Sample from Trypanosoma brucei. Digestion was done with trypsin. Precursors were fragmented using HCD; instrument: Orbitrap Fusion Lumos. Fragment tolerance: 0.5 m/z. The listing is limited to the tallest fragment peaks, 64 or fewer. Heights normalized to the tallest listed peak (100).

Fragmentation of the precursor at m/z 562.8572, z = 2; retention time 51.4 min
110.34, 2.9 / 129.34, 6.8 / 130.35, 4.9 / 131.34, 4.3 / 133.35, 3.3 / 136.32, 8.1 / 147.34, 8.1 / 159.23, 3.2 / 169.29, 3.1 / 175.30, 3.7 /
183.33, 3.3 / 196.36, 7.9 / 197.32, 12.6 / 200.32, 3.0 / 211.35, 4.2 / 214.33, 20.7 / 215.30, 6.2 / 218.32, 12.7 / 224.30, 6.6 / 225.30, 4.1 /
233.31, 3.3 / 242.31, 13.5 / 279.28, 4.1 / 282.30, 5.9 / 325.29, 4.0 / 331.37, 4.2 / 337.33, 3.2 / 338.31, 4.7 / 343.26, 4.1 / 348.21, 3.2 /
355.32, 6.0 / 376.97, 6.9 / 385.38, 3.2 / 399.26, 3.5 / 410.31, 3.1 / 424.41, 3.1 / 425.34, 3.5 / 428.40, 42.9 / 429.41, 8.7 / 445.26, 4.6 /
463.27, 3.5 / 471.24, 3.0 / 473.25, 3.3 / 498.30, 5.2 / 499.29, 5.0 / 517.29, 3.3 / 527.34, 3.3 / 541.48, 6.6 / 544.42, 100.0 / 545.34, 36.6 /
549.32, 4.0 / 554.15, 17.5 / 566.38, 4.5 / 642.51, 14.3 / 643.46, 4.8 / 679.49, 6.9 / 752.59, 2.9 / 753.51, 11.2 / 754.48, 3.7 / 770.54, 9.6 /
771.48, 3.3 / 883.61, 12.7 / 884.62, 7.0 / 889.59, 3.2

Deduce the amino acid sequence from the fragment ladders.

Precursor (2+) at m/z 562.8572: neutral mass 1123.700 Da.

Start at 19.018 (water plus a proton) and follow the y series from the C-terminus:
y1 147.34: +128.32 = K/Q
y2 218.32: +70.98 = A
y3 331.37: +113.05 = L/I
y4 428.40: +97.03 = P
y5 541.48: +113.08 = L/I
y6 642.51: +101.03 = T
y7 770.54: +128.03 = K/Q
y8 883.61: +113.07 = L/I
Step from the last y ion to MH+: 241.10 = possibly K/Q + L/I

The b-ion series, read from the N-terminus, with a start of 1.007 (one proton):
b2 242.31: +241.30 = possibly K/Q + L/I
b3 355.32: +113.01 = L/I

Result: [241.30 Da]L(K/Q)TLPLA(K/Q), incomplete where a mass is shown. L stands for leucine or isoleucine, which have the same mass.

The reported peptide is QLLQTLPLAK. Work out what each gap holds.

QL weighs 241.143, for the gap of 241.30.
Total: 1123.696 Da calculated, 1123.700 Da from the precursor.

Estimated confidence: 0.99
Peak labels: 147.34 is y1 | 200.32 is y2-H2O | 214.33 is a2 | 218.32 is y2 | 224.30 is b2-H2O | 242.31 is b2 | 331.37 is y3 | 337.33 is b3-H2O | 338.31 is b3-NH3 | 355.32 is b3 | 428.40 is y4 | 429.41 is y4 isotope | 541.48 is y5 | 554.15 is parent-H2O(2+) | 566.38 is b5-H2O | 642.51 is y6 | 643.46 is y6 isotope | 679.49 is b6-H2O | 752.59 is y7-H2O | 753.51 is y7-NH3 | 754.48 is y7-NH3 isotope | 770.54 is y7 | 771.48 is y7 isotope | 883.61 is y8 | 884.62 is y8 isotope | 889.59 is b8-H2O